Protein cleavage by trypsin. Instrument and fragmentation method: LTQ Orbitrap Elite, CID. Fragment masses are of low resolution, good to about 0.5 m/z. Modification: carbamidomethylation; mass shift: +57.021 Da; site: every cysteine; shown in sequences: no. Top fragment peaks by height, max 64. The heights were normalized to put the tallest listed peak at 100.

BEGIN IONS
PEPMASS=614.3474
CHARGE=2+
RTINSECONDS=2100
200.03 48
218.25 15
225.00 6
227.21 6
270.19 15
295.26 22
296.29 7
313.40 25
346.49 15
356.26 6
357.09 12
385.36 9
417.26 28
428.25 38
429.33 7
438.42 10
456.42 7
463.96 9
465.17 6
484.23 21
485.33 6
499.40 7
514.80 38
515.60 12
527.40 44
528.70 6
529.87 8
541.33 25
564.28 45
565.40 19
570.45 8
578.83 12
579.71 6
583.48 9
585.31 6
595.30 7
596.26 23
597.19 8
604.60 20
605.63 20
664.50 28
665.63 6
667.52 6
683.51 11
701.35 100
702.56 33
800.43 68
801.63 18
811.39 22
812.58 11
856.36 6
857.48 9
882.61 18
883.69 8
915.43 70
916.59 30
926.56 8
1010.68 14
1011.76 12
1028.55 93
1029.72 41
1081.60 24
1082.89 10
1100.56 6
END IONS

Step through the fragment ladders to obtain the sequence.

For the precursor at m/z 614.3474 in charge state 2+, the neutral mass is 1226.680 Da.

Starting from water plus a proton (19.018), the y series reads from the C-terminus:
y2 218.25: +199.23 = maybe A + K/Q; order not shown
y(n) 417.26: +199.01 = maybe A + K/Q; order not shown
y(n) 564.28: +147.02 = F
y(n) 701.35: +137.07 = H
y(n) 800.43: +99.08 = V
y(n) 915.43: +115.00 = D
y(n) 1028.55: +113.12 = L/I
Going from the last y ion to the whole peptide (MH+): 199.14 = maybe A + K/Q; order not shown

b series, read from the N-terminus, starting from a proton (1.007):
b2 200.03: +199.02 = maybe A + K/Q; order not shown
b4 428.25: +228.22 = maybe D + L/I, or E + V, or M + P, or N + N; order not shown
b5 527.40: +99.15 = V
b6 664.50: +137.10 = H
b7 811.39: +146.89 = F
b8 882.61: +71.22 = A
b(n) 1081.60: +198.99 = maybe A + K/Q; order not shown
Step from the final b ion to the whole peptide (MH+ - H2O): 128.08 = K/Q

Joining the ladders at b 882.61 and y 218.25: 127.83 = maybe K/Q, or A + G; order not shown
Joining the ladders at b 1081.60 and y 218.25: 71.16 = A

Result: [199.02]LDVHFA[127.83]A(K/Q), incomplete where a mass is shown. Any L could be I.

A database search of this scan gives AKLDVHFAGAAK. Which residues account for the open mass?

The gap of 199.02 is AK, calculated 199.132.
The gap of 127.83 is GA, calculated 128.059.
Whole peptide: calculated 1226.677 Da, measured 1226.680.

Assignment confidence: 0.99
Peaks accounted for:
701.35	y7
1028.55	y10
915.43	y9
800.43	y8
200.03	b2
564.28	y6
527.40	b5
1029.72	y10 M+1
514.80	y10(2+)
428.25	b4
916.59	y9 M+1
664.50	b6
417.26	y5
541.33	b11(2+)
1081.60	b11
811.39	b7
295.26	b3-18
565.40	y6 M+1
882.61	b8
218.25	y2
578.83	y11(2+)
812.58	b7 M+1
883.69	b8 M+1
429.33	b4 M+1
499.40	a5
665.63	b6 M+1